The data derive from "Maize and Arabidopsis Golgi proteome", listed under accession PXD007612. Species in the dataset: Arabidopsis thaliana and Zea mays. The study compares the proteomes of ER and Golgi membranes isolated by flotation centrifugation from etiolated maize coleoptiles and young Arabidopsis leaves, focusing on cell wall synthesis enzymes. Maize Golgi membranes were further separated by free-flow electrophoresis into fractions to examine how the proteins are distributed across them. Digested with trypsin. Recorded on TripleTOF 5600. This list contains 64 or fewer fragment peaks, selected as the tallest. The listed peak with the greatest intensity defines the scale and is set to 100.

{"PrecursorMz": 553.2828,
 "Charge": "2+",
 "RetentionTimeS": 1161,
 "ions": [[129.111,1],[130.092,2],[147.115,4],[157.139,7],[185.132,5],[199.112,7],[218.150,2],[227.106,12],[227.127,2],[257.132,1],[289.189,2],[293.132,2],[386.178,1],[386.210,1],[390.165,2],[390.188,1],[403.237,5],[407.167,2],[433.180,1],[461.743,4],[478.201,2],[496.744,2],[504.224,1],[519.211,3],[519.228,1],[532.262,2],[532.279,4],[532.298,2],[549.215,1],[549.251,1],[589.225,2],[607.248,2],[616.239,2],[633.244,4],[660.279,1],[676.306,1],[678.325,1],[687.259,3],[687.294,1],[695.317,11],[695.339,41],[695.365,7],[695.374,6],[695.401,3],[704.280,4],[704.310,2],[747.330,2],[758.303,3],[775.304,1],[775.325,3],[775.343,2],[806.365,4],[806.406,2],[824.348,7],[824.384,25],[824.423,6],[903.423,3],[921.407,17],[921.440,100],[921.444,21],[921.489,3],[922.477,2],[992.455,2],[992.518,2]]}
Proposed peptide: LAPEYENAAK
Posterior probability: 99%
Close rivals: none
Elemental formula: C49H76N12O17 | Theoretical neutral mass: 1104.5451 Da | Bond coverage: 9 of 9 | Neutral mass: 1104.551 Da | Stretches of unproven order: none
Annotation: 130.092: y1-NH3, 147.115: y1, 157.139: a2, 185.132: b2, 199.112: internal-PE-CO, 218.150: y2, 227.106: internal-PE, 257.132: internal-NAA, 289.189: y3, 386.210: y4-NH3, 390.165: internal-PEY, 403.237: y4, 407.167: internal-YEN, 478.201: internal-YENA, 496.744: y9^2, 519.211: internal-PEYE, 532.279: y5, 678.325: y6-NH3, 695.339: y6, 806.365: y7-H2O, 824.384: y7, 903.423: y8-H2O, 921.440: y8, 992.455: y9